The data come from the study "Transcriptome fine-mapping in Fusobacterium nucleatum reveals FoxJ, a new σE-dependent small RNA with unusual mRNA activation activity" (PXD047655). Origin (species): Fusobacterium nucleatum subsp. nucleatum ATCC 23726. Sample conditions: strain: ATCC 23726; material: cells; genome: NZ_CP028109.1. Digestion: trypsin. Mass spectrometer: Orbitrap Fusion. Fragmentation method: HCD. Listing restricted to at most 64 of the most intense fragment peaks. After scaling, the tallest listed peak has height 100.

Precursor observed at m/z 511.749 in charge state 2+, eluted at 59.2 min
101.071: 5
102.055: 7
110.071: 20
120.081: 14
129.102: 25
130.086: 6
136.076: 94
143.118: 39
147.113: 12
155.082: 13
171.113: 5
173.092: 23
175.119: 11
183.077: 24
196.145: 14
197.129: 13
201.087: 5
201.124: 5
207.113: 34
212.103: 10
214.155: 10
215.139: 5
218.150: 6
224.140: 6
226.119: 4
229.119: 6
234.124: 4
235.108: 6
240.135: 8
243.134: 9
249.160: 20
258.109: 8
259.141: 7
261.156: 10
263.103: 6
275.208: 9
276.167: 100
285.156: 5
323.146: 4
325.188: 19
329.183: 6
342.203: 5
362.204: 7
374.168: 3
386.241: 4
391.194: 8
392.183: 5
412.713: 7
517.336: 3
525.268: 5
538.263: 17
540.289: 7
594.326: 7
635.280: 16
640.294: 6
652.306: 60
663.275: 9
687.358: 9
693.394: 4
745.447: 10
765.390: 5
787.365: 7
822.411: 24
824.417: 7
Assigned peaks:
- y1, 175.119
- y2, 276.167
- y3, 391.194
- y4, 538.263
- y5, 652.306
- y6, 765.390
- y7, 822.411
- b2, 201.087
- b3, 258.109
- y2-NH3, 259.141
- y3-NH3, 374.168
- y5-NH3, 635.280
- b2-H2O, 183.077
- a1, 102.055
- a2, 173.092
- internal GIN, 285.156
- F immonium, 120.081
Call: EAGINFDTR
Match confidence: firm, 99%
Other candidates: -
Molecular formula: C43H67N13O16 | Theoretical neutral mass: 1021.4829 Da | Intensity explained: 39% | Cleavages seen: 7 of 8 | Protein match: Small ribosomal subunit protein uS13 (rpsM, Q8RE41) | Residues: 36-44 | Neutral mass: 1021.483 Da | Order not fixed by the main ion series: E1-A2